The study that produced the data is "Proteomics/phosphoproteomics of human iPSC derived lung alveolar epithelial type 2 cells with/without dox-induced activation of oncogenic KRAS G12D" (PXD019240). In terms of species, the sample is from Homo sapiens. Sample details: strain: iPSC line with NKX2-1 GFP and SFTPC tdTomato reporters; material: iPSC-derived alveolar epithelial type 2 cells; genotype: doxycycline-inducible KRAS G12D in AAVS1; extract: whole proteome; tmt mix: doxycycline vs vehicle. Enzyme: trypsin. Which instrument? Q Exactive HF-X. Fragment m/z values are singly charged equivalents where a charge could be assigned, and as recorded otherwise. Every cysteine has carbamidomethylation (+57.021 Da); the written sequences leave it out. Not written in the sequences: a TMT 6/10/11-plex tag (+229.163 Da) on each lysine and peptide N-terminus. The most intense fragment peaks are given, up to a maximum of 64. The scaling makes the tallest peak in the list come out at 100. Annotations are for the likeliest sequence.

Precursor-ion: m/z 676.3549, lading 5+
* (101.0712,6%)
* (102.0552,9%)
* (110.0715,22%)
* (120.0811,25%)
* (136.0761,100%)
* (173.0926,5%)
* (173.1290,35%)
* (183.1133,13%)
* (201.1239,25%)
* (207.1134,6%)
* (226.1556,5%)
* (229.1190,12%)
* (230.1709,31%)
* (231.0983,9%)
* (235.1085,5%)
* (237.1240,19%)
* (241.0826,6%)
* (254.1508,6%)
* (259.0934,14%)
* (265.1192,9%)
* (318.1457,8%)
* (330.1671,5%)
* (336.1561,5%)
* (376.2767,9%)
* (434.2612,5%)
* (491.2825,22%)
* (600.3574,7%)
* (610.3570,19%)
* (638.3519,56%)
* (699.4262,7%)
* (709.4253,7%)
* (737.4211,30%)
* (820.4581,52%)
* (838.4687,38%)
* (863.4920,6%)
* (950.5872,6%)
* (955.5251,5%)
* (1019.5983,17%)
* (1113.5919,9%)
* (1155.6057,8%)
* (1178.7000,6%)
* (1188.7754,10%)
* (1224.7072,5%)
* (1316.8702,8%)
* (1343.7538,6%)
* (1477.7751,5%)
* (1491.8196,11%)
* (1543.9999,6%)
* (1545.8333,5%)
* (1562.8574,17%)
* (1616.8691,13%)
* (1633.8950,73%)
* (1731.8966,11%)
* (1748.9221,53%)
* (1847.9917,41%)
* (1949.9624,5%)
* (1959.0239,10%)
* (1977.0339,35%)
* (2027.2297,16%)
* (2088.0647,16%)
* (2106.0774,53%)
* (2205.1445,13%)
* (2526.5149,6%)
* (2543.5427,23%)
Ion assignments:
y(7) 1019.5983
y(11) 1491.8196
y(12) 1562.8574
y(13) 1633.8950
y(14) 1748.9221
y(15) 1847.9917
y(16) 1977.0339
y(17) 2106.0774
y(18) 2205.1445
b(2) 434.2612
b(3) 491.2825
b(4) 638.3519
b(5) 737.4211
b(6) 838.4687
y(10)-NH3 1343.7538
y(12)-NH3 1545.8333
y(13)-NH3 1616.8691
y(14)-NH3 1731.8966
y(16)-H2O 1959.0239
y(17)-H2O 2088.0647
b(6)-H2O 820.4581
b(9)-H2O 1155.6057
a(4) 610.3570
a(5) 709.4253
int(AT) 173.0926
int(VT-CO) 173.1290
int(VT-H2O) 183.1133
int(VT) 201.1239
int(YA-CO) 207.1134
int(VE) 229.1190
int(EE-CO) 231.0983
int(YA) 235.1085
int(TY-CO) 237.1240
int(EE-H2O) 241.0826
int(EE) 259.0934
int(TY) 265.1192
int(TYA-H2O) 318.1457
int(TVE) 330.1671
int(TYA) 336.1561
imm E 102.0552
imm H 110.0715
imm F 120.0811
imm Y 136.0761
cleaved tag 230.1709
Plausible peptides:
1. GFGFVTYATVEEVDAAMNARPHKVD[Dehydrated]GR [moderate, 80%]
2. something else [very weak, 20%]